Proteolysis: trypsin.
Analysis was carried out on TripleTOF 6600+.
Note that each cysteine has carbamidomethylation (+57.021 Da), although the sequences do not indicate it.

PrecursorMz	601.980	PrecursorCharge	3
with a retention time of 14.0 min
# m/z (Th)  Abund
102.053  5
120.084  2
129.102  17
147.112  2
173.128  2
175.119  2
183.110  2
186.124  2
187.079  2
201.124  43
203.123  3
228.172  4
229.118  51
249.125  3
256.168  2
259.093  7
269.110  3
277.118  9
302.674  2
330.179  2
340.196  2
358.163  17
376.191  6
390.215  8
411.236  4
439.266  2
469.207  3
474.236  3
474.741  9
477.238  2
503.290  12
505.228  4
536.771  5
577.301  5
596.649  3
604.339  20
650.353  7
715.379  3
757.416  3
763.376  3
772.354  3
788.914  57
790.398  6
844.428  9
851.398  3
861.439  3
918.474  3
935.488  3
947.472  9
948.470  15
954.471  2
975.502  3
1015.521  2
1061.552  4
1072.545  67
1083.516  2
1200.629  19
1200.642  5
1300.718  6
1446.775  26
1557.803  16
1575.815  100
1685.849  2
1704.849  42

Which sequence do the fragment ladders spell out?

A neutral mass of 1802.918 Da follows from the precursor at m/z 601.980 with charge 3+.

y series, read from the C-terminus, beginning at water plus a proton (19.018):
y1 175.119: +156.101 = R
y3 390.215: +215.096 = a gap that could be N + T, or Q + S
y4 503.290: +113.075 = L/I
y5 604.339: +101.049 = T
y7 790.398: +186.059 = a gap that could be A + D, or E + G
y8 861.439: +71.041 = A
y9 918.474: +57.035 = G
y11 1072.545: +154.071 = a gap that could be G + P
y12 1200.629: +128.084 = K
y14 1446.775: +246.146 = a gap that could be F + V
y15 1575.815: +129.040 = E
y16 1704.849: +129.034 = E
Going from the last y ion to the whole peptide (MH+): 99.08 = V

The b ions, taken from the N-terminus, build up from a proton (1.007):
b2 229.118: +228.111 = a gap that could be D + L/I, or E + V, or M + P
b3 358.163: +129.045 = E
b4 505.228: +147.065 = F

Joining the ladders at b 505.228 and y 1200.629: 99.08 = V

Reading, N- to C-terminus: VEEFVK{154.071}GA{186.059}TL{215.096}R (unresolved stretches are given as masses). Mass does not tell L from I, so L stands for either.

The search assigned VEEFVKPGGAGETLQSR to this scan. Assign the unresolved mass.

PG accounts for the 154.071 gap (calc. 154.074).
GE accounts for the 186.059 gap (calc. 186.064).
QS accounts for the 215.096 gap (calc. 215.091).
The peptide's calculated mass is 1802.916 Da.

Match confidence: almost certain, 99%
Annotated peaks: 102.053 = imm. E; 120.084 = imm. F; 175.119 = y1; 201.124 = a2; 228.172 = int VK; 229.118 = b2; 249.125 = int EF-CO; 259.093 = int EE; 277.118 = int EF; 302.674 = y5^2; 340.196 = int KPGG; 358.163 = b3; 390.215 = y3; 469.207 = int PGGAGE; 503.290 = y4; 505.228 = b4; 536.771 = y11^2; 604.339 = y5; 650.353 = y13^2; 715.379 = b6-NH3; 763.376 = b15-NH3^2; 790.398 = y7; 844.428 = y8-NH3; 861.439 = y8; 918.474 = y9; 1072.545 = y11; 1200.629 = y12; 1446.775 = y14; 1557.803 = y15-H2O; 1575.815 = y15; 1704.849 = y16